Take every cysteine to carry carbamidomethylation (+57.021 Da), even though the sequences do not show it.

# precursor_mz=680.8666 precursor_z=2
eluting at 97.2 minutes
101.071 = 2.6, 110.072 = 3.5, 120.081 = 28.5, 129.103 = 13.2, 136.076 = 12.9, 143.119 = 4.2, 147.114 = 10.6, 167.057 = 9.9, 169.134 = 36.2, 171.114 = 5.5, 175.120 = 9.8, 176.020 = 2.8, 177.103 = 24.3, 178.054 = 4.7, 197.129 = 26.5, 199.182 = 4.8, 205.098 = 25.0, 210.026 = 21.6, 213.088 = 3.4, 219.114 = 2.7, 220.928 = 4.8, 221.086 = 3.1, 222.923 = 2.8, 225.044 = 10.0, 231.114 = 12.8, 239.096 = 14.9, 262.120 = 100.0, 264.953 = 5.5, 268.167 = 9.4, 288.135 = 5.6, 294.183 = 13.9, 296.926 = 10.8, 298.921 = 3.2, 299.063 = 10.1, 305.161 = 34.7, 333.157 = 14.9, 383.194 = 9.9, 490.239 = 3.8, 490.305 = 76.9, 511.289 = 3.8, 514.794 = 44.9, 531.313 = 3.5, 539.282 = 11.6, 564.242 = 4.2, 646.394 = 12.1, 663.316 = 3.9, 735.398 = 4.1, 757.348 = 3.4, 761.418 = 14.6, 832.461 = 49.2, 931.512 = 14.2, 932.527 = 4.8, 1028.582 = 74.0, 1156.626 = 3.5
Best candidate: GFGAPVADGVPVFK [very strong, 99%]
PTMs: none | Molecular formula: C65H97N15O17 | Calculated monoisotopic mass: 1359.7187 Da | Precursor mass error: -0.0 ppm | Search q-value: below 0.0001 | Observed mass: 1359.719 Da
Labelled peaks: 120.081 (imm F); 129.103 (y1-H2O); 143.119 (int VA-CO); 147.114 (y1); 169.134 (int PV-CO); 171.114 (int VA); 177.103 (a2); 197.129 (int PV); 205.098 (b2); 262.120 (b3); 268.167 (int APV); 294.183 (y2); 305.161 (a4); 333.157 (b4); 383.194 (int PVAD); 490.305 (y4); 514.794 (y10 2+); 539.282 (int PVADGV); 646.394 (y6); 761.418 (y7); 832.461 (y8); 1028.582 (y10)

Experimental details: Proteins were cut into peptides with trypsin. The instrument used was Q Exactive.